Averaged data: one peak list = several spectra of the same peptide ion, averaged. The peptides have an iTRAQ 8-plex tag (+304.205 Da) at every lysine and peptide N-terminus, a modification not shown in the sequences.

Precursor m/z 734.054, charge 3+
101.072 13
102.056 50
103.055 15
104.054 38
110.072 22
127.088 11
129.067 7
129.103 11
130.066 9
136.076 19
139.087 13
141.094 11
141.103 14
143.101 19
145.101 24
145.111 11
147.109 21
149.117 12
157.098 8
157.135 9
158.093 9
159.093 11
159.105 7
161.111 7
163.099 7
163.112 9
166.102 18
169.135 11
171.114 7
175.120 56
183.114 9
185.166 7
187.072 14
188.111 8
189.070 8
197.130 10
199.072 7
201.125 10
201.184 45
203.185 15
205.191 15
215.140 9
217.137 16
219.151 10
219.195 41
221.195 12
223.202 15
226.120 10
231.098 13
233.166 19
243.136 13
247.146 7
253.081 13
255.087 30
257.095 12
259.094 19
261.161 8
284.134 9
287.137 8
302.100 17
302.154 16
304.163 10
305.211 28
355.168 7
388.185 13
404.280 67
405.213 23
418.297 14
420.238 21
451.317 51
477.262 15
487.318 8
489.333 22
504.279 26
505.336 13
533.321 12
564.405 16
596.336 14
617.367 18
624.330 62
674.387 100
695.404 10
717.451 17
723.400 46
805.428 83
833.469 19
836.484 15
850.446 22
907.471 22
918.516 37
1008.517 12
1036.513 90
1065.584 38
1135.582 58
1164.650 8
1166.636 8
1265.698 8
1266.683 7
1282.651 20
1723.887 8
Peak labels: 102.06 imm(E), 104.05 imm(M), 158.09 y(1)-NH3, 175.12 y(1), 287.14 y(2)-NH3, 302.10 int EN(+0.98)G, 302.15 int LMG, 304.16 y(2), 305.21 intact tag, 388.19 y(3)-NH3, 404.28 b(1), 405.21 y(3), 487.32 b(2)-H2O, 504.28 y(4), 505.34 b(2), 617.37 y(5), 674.39 y(6), 805.43 y(7), 850.45 b(5), 907.47 b(6), 918.52 y(8), 1008.52 a(7), 1036.51 b(7), 1065.58 y(9), 1135.58 b(8), 1164.65 y(10), 1282.65 b(9)
Peptide matches:
  VTTEN(+0.98)GEVFLMGLVTER (0.99)
Modifications: deamidation on N5; Explained intensity: 45%; Backbone bonds with an ion: 14 of 16; From protein: Outer membrane lipoprotein DolP (dolP, P64596); Residues: 149-165; Taxon: Escherichia coli; Order not shown by the fragments: T3-N5

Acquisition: Sampled organism(s): Escherichia coli. MS/MS fragmentation: HCD.